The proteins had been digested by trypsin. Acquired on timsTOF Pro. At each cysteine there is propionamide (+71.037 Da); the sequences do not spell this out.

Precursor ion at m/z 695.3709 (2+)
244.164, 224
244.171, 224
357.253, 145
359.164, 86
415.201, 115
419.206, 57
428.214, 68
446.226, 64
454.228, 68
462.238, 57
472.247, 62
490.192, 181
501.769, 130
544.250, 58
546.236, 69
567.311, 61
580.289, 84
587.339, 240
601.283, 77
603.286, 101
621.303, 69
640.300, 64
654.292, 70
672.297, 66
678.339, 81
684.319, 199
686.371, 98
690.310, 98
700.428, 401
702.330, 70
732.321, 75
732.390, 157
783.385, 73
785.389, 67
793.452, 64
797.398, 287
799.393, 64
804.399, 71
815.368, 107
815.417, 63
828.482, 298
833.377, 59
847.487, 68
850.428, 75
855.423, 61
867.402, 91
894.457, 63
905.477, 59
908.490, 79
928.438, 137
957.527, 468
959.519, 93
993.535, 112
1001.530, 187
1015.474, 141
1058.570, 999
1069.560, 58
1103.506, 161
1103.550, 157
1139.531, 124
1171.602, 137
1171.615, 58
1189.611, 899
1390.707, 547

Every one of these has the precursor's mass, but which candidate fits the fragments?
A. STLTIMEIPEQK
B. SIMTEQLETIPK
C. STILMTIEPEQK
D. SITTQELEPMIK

B, SIMTEQLETIPK.

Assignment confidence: 99%
Interpreted peaks:
244.164: y2+
357.253: y3+
415.201: b4-H2O+
544.250: b5-H2O+
587.339: y5+
672.297: b6-H2O+
690.310: b6+
700.428: y6+
785.389: b7-H2O+
828.482: y7+
957.527: y8+
1015.474: b9-H2O+
1058.570: y9+
1171.602: y10-H2O+
1189.611: y10+